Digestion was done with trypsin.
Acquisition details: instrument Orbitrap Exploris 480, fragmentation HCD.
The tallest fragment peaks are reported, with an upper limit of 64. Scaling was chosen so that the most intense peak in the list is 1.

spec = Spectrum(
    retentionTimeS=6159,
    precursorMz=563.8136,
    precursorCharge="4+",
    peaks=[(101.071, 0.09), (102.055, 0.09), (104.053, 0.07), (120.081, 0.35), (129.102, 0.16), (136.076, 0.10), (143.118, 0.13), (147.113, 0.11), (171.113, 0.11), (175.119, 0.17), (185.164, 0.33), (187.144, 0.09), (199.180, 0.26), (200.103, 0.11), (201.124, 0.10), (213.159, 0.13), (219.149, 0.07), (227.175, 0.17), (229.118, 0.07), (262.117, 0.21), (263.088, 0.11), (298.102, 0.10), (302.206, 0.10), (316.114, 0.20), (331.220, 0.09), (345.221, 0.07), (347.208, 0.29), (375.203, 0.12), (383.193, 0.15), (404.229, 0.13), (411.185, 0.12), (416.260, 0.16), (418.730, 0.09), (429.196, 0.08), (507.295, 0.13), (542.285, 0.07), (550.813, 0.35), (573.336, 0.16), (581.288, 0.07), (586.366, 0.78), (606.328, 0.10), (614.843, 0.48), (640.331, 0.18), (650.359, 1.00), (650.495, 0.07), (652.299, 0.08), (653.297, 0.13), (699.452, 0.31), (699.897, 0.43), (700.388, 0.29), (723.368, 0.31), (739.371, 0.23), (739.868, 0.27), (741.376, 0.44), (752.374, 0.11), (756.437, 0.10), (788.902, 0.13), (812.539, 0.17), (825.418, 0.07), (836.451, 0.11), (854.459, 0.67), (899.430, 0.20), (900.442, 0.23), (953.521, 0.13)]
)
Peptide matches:
* KPEVDATLVAQSIAQQLERR, probability 0.99
Chemical formula: C96H166N30O32 | Theoretical neutral mass: 2251.2284 Da | Bond coverage: 9 of 19 | Observed mass: 2251.225 Da
Explained peaks:
- 175.119: y1
- 331.220: y2
- 507.295: y8++
- 550.813: y9++
- 614.843: y10++
- 650.359: y11++
- 699.897: y12++
- 756.437: y13++
- 640.331: b6
- 741.376: b7
- 854.459: b8
- 953.521: b9
- 606.328: y10-NH3++
- 723.368: b7-H2O
- 836.451: b8-H2O
- 418.730: b8-H2O++
- 101.071: Q immonium
- 102.055: E immonium